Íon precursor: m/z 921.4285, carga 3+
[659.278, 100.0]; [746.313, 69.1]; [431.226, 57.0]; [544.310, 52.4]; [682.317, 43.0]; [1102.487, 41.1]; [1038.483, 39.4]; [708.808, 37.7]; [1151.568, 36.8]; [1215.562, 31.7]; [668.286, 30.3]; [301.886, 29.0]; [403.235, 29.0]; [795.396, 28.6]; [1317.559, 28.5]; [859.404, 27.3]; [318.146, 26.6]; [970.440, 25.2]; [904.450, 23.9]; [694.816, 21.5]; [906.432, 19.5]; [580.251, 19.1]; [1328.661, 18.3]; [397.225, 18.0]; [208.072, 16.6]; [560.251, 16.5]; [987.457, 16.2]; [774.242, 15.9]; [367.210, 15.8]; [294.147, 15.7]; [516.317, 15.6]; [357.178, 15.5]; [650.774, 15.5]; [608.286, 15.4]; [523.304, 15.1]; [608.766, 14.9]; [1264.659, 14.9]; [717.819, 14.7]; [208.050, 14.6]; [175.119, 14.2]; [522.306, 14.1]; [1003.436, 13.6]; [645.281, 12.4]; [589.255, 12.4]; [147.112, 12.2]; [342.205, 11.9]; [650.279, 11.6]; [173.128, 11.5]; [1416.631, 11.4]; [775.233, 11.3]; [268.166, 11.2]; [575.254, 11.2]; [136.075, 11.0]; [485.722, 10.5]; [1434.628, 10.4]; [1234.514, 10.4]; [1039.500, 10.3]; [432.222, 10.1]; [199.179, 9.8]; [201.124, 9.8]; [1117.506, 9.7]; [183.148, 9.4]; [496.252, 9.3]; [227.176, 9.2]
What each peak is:
147.112,y1 +K
294.147,y2 +M[Oxidation]
560.251,y4 +EH
746.313,y6 +GE
859.404,y7 +L
987.457,y8 +Q
1102.487,y9 +D
1215.562,y10 +L
608.286,y10^2+
1328.661,y11 +I
268.166,b3 +LPG
431.226,b4 +Y
544.310,b5 +L
1003.436,b9
589.255,b11^2+ +SS
1234.514,b12 +G
668.286,b13^2+ +T
1434.628,b14 +V
717.819,b14^2+
367.210,y3-64
496.252,y4-64
682.317,y6-64
795.396,y7-64
970.440,y8-17
485.722,y8-17^2+
1038.483,y9-64
1151.568,y10-64
1264.659,y11-64
580.251,b11-18^2+
608.766,b12-18^2+
1317.559,b13-18
659.278,b13-18^2+
1416.631,b14-18
708.808,b14-18^2+
183.148,a2
403.235,a4
516.317,a5
173.128,int. TV-28
199.179,int. IL-28
201.124,int. TV
227.176,int. IL
318.146,int. PGY
342.205,int. ILD
357.178,int. LDQ
136.075,immonium Y
Proposed peptide: LPGYLGNC[Trioxidation]HSSGTVILDQLGEEHM[Oxidation]K (moderate)
Measured neutral mass: 2761.264 Da

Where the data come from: Enzyme: trypsin. MS instrument: Q Exactive | fragmentation: HCD.